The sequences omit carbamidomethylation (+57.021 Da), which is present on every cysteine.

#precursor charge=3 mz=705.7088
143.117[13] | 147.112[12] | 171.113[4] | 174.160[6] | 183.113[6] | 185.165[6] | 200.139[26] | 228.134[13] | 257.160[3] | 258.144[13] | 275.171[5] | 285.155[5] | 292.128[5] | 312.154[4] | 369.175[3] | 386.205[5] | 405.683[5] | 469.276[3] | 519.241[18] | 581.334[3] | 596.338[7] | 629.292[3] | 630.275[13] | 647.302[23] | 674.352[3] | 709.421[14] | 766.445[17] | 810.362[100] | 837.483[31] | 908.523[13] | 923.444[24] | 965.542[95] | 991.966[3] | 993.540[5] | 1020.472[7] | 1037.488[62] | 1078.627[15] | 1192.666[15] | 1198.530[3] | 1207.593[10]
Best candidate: KPVDVGIGAAGINIYQDEQK
ID confidence: 99%
Calculated mass: 2114.1008 Da | Precursor mass error: +1.8 ppm | Backbone bonds with an ion: 13 of 19 | Species: Caenorhabditis elegans | Measured neutral mass: 2114.105 Da | Residues whose order the peaks leave open: K1-G6, D17-E18
Fragment annotation:
143.117[13] internal-GI-CO | 147.112[12] y1 | 171.113[4] internal-GI | 174.160[6] ? | 183.113[6] ? | 185.165[6] ? | 200.139[26] internal-IN-CO | 228.134[13] internal-IN | 257.160[3] y2-H2O | 258.144[13] y2-NH3 | 275.171[5] y2 | 285.155[5] internal-GIN | 292.128[5] internal-YQ | 312.154[4] internal-PVD | 369.175[3] ? | 386.205[5] y3-H2O | 405.683[5] y6²⁺ | 469.276[3] ? | 519.241[18] y4 | 581.334[3] ? | 596.338[7] b6 | 629.292[3] y5-H2O | 630.275[13] y5-NH3 | 647.302[23] y5 | 674.352[3] ? | 709.421[14] b7 | 766.445[17] b8 | 810.362[100] y6 | 837.483[31] b9 | 908.523[13] b10 | 923.444[24] y7 | 965.542[95] b11 | 991.966[3] ? | 993.540[5] ? | 1020.472[7] y8-NH3 | 1037.488[62] y8 | 1078.627[15] b12 | 1192.666[15] b13 | 1198.530[3] ? | 1207.593[10] y10

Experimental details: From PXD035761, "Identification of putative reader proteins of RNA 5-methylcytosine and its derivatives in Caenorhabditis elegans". Taxonomy: Caenorhabditis elegans. Recorded for this sample: material: whole worm lysate, RNA bait pulldown; time: gravid adult; medium: NGM plates with E. coli HB101. The protease here was trypsin. These spectra were measured on Q Exactive. Charge deconvolution was applied to those fragments whose charge was readable.